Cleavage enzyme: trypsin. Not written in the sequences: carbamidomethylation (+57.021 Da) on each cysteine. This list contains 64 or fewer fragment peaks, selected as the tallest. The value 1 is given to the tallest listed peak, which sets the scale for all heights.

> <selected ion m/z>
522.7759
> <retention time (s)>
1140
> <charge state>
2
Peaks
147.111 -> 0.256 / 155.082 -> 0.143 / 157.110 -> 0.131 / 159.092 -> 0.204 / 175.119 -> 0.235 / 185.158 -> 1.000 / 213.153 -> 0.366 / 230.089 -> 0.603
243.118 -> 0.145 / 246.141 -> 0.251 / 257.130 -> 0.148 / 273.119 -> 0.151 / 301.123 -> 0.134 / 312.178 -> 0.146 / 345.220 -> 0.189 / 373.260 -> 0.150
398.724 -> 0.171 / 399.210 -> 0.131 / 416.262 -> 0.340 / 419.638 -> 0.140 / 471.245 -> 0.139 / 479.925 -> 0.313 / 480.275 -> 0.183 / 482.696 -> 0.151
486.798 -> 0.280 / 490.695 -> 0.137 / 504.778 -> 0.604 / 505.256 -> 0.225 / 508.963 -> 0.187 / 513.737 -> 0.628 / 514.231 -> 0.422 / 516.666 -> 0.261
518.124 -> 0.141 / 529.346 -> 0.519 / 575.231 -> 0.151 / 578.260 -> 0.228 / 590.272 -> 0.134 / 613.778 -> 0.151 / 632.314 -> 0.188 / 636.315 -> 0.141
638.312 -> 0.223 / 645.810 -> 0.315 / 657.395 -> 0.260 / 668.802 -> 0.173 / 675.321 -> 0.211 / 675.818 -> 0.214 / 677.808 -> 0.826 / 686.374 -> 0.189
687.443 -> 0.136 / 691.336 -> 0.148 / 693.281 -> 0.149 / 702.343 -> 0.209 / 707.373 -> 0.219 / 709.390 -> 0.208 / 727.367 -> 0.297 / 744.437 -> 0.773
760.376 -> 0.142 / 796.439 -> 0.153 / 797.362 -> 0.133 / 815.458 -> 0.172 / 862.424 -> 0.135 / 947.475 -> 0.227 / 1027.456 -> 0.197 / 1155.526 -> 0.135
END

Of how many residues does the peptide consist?
11 residues in total.

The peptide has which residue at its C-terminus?
R (arginine).

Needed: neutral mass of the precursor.
Subtract 1.00728 from the m/z and multiply the result by 2: 1043.537 Da.

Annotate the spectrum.
y1 +R (175.119), y4 +AVA (416.262), y5 +L (529.346), y7 +SQ (744.437), y1-18 (157.110)

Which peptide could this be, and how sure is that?
GGDASQLAVAR
Certainty: 99%

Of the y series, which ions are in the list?
y1, y4, y5 and y7.

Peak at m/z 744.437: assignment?
The peak at m/z 744.437 is assigned to y7, which represents the last 7 residues (SQLAVAR), charge 1+.

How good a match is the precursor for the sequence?
Theoretical m/z = 522.7753, thus error = +1.2 ppm.

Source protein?
Fms-interacting protein (TGME49_229750, S8GB77), residues 479 to 489.